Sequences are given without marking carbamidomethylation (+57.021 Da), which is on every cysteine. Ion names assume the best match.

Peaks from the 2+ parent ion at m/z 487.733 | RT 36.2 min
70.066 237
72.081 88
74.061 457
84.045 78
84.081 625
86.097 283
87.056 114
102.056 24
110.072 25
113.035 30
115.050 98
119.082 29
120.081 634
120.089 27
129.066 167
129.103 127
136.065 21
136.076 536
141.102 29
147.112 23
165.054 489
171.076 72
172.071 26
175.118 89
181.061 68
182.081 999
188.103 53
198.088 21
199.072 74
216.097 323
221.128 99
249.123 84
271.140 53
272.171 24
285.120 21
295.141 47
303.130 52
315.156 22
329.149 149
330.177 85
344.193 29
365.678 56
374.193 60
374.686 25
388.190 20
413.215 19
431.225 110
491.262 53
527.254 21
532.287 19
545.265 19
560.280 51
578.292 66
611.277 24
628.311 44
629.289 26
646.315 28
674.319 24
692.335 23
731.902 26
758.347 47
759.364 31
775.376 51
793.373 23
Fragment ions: a(1) 74.061 | immonium N 87.056 | immonium F 120.081 | immonium Y 136.076 | y(1) 182.081 | a(2) 188.103 | b(2)-H2O 198.088 | b(2)-NH3 199.072 | b(2) 216.097 | int(TF-CO) 221.128 | int(TF) 249.123 | b(3)-H2O 285.120 | b(3) 303.130 | y(2) 329.149 | int(SK[GG]) 330.177 | int(K[GG]T) 344.193 | b(6)-H2O 2+ 388.190 | int(SK[GG]T-H2O) 413.215 | int(SK[GG]T) 431.225 | int(K[GG]TF) 491.262 | b(4)-H2O 527.254 | b(4) 545.265 | int(SK[GG]TF) 578.292 | b(5)-H2O 628.311 | b(5)-NH3 629.289 | b(5) 646.315 | y(5) 759.364 | b(6)-H2O 775.376 | b(6) 793.373
Proposed sequence: TNSK[GG]TFY
Assignment confidence: 0.99
Next best: n/a
PTMs: a diglycine remnant of ubiquitin on K4
Formula: C43H63N11O15
Intensity explained: 57%
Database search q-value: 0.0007
Order not shown by the fragments: T1-N2

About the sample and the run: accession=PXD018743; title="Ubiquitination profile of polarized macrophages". Species sampled: Mus musculus. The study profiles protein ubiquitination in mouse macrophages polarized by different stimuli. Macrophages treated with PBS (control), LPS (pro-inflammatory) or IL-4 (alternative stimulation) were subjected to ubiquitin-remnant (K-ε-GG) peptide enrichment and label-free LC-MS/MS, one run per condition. The sample: material: macrophages; treatment: lipopolysaccharide; extract: K-ε-GG ubiquitin remnant peptide enrichment. The protease here was trypsin. MS instrument: Q Exactive | fragmentation: HCD.